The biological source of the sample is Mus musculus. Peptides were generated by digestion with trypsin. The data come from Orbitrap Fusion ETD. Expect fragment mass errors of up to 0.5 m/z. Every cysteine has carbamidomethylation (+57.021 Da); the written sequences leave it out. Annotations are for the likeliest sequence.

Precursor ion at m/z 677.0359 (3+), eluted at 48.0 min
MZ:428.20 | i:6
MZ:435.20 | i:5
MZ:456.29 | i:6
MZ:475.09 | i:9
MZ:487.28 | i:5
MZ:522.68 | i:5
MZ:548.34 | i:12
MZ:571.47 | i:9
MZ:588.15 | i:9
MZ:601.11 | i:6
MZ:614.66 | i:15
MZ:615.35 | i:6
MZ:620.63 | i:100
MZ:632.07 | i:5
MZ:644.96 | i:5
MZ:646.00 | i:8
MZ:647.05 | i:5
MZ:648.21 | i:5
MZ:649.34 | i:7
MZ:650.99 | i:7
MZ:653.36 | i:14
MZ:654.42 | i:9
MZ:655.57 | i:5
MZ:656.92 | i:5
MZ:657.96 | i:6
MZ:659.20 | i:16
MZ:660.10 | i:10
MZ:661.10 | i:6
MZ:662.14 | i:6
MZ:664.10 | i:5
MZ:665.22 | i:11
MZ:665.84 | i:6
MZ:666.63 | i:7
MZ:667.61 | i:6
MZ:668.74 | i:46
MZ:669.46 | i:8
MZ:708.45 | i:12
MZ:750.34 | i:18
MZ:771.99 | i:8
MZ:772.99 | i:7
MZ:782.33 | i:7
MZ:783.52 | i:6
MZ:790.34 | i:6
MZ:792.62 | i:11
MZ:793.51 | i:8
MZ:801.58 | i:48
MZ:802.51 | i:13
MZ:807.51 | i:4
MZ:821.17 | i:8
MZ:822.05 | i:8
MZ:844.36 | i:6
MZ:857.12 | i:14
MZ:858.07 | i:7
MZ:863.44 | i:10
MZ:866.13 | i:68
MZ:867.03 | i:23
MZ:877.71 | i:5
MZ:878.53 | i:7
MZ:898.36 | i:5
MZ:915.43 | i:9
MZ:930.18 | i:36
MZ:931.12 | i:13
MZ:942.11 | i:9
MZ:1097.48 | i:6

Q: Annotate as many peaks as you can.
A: 487.28 [y4]; 665.22 [y11^2]; 708.45 [y12^2 +S]; 801.58 [y14^2 +GE]; 866.13 [y15^2 +E]; 930.18 [y16^2 +K]; 620.63 [y16^3]; 428.20 [b4]; 664.10 [b12^2]; 771.99 [b14^2 +SE]; 548.34 [b15^3 +V]; 942.11 [b17^2 +LQ]; 792.62 [y14-H2O^2]; 857.12 [y15-H2O^2]

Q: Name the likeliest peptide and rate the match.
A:
1. AVKEGESELNRISEVLQK: 99%

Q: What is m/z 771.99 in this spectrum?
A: At m/z 771.99: b14^2, corresponding to the first 14 residues (AVKEGESELNRISE), charge 2+.

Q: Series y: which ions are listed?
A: y4, y11, y12, y14, y15 and y16.